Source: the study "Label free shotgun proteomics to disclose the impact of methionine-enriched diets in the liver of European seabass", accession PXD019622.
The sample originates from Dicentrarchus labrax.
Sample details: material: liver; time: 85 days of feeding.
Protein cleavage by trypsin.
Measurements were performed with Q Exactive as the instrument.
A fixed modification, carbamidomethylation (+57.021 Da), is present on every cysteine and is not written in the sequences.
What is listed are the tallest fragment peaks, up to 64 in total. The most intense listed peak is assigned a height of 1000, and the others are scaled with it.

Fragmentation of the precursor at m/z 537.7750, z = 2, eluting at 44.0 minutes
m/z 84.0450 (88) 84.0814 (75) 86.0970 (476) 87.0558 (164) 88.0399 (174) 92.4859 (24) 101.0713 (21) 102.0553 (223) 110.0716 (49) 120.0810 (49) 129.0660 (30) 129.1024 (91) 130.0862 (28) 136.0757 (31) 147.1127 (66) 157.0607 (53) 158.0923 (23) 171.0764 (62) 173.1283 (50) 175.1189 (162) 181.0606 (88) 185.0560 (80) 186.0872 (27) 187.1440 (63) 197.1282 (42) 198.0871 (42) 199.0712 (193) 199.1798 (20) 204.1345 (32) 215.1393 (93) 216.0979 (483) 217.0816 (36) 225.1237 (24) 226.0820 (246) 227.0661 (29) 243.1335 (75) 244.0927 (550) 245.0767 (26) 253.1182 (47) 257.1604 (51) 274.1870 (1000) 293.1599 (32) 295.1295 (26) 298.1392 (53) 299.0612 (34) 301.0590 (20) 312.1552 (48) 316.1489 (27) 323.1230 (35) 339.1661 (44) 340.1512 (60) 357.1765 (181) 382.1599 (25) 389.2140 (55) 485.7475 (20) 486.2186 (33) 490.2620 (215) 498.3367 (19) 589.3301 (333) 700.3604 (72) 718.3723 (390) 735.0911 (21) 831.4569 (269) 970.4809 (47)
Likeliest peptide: NELEVTDVR
How sure: 99%
PTMs: none
Error: +0.1 ppm
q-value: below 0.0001
Species: Dicentrarchus labrax
Measured neutral mass: 1073.535 Da
Residues the ladder does not order: N1-E2
Fragment assignments:
y1+	175.1189
y2+	274.1870
y3+	389.2140
y4+	490.2620
y5+	589.3301
y6+	718.3723
y7+	831.4569
b2+	244.0927
b3+	357.1765
b4+	486.2186
y1-NH3+	158.0923
y2-NH3+	257.1604
y6-H2O+	700.3604
b2-H2O+	226.0820
b2-NH3+	227.0661
b3-H2O+	339.1661
b3-NH3+	340.1512
a1+	87.0558
a2+	216.0979
int. TD-H2O	199.0712
int. EL-CO	215.1393
int. TD	217.0816
int. EL-H2O	225.1237
int. EL	243.1335
int. VTD-H2O	298.1392
int. VTD	316.1489
Imm-E-H2O	84.0450
Imm-L/I	86.0970
Imm-D	88.0399
Imm-E	102.0553